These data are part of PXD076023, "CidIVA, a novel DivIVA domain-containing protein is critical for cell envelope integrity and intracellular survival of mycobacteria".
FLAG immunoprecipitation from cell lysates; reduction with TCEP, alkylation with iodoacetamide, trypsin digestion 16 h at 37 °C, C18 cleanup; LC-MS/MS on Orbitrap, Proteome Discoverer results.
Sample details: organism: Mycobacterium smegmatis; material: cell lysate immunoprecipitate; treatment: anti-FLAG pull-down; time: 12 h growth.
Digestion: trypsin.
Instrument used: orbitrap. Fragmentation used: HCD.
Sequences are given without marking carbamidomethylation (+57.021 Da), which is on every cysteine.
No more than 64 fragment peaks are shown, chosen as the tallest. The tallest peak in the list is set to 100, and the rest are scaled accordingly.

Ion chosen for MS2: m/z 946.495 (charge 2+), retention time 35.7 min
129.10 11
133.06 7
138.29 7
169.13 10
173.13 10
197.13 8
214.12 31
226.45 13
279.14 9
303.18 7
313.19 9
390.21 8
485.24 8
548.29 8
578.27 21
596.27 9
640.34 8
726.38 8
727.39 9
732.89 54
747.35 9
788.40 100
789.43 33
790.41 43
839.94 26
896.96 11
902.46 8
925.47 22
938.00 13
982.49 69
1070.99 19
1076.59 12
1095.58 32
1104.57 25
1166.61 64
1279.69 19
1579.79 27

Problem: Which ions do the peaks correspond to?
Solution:
- y3, 303.18
- y4, 390.21
- y6, 578.27
- y8, 788.40
- y9, 925.47
- y10, 982.49
- y11, 1095.58
- y11++, 548.29
- y12, 1166.61
- y13, 1279.69
- y13++, 640.34
- y16++, 732.89
- y17, 1579.79
- y17++, 790.41
- y18++, 839.94
- y19++, 896.96
- b2, 214.12
- b3, 313.19
- b5, 485.24
- b8, 726.38
- b12, 1104.57
- b7-NH3, 596.27
- p-NH3++, 938.00

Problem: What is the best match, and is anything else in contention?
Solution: VNVN(deam)GGAIAIGHPIGMSGAR
Certainty: 99%

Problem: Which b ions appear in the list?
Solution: b2, b3, b5, b8 and b12.